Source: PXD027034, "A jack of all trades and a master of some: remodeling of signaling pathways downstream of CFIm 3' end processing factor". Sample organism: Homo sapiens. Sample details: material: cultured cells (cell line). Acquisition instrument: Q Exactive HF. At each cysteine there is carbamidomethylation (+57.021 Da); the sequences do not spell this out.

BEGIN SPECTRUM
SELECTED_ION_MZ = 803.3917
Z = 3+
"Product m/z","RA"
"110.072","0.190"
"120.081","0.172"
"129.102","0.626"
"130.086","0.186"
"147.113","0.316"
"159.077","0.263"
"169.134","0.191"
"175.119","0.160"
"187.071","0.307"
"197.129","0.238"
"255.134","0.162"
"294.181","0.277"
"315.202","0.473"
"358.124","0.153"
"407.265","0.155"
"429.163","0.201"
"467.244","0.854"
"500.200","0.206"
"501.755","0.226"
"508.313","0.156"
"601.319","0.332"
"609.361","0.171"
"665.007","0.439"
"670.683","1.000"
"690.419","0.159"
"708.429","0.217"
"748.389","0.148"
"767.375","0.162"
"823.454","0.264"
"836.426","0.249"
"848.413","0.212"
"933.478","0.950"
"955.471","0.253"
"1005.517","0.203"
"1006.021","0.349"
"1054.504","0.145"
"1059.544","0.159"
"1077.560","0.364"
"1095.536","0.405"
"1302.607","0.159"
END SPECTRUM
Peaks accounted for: none
Matches: none found
Measured neutral mass: 2407.153 Da